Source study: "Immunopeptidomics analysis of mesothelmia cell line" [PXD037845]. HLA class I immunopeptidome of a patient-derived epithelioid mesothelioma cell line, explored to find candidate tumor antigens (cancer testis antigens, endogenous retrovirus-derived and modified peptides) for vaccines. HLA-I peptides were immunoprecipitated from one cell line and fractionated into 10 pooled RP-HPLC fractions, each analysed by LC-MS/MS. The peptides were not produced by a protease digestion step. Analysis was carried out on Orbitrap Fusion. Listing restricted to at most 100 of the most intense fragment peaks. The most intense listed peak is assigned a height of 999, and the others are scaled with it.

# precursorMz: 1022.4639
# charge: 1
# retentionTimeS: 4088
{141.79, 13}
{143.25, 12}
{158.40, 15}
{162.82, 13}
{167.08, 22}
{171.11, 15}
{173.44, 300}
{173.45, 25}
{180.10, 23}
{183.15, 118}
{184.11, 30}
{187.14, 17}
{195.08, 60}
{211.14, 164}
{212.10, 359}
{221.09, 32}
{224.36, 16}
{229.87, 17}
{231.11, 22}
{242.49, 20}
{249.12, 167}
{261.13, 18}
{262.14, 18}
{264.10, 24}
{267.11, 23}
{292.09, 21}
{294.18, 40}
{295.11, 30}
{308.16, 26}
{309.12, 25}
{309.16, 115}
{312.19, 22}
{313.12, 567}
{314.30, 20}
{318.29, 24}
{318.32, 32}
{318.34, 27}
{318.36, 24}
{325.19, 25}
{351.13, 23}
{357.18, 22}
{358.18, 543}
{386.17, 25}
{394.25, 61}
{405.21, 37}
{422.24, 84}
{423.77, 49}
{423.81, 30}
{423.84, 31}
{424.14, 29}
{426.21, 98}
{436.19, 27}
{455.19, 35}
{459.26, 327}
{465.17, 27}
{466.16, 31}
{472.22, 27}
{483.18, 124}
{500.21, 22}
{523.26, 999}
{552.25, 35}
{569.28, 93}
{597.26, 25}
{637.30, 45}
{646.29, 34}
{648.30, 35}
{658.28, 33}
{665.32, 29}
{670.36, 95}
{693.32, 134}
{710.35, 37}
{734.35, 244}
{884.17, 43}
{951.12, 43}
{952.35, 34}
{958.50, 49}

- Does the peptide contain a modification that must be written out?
  Yes, the peptide is modified: oxidation on M8.

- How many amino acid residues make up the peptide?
  Number of residues: 9.

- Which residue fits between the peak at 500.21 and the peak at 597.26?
  The gap is 97.05, which matches proline (P), residue mass 97.05.

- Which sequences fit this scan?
    SSNPNPLM[+15.9949]F [99%]

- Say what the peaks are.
  523.26 [y4], 313.12 [y2], 358.18 [int(PLM[+15.9949])], 459.26 [y4-64], 734.35 [y6], 249.12 [y2-64], 693.32 [b7-17], 483.18 [b5-17], 309.16 [int(PNP)], 426.21 [y3], 670.36 [y6-64], 569.28 [int(PNPLM[+15.9949])], 422.24 [int(PNPL)], 637.30 [y5], 710.35 [b7], 295.11 [y2-18], 472.22 [int(NPLM[+15.9949])], 386.17 [b4], 325.19 [int(NPL)], 597.26 [b6], 500.21 [b5]

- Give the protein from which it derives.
  1-phosphatidylinositol 4,5-bisphosphate phosphodiesterase epsilon-1 (PLCE1, Q9P212), residues 1796 to 1804.

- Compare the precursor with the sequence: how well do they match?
  theoretical_mz=1022.4612; error=+2.7 ppm.

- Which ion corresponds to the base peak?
  Ion y4 is the peak at m/z 523.26: the last 4 residues (PLMF), charge 1+.

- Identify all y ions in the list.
  y2, y3, y4, y5 and y6.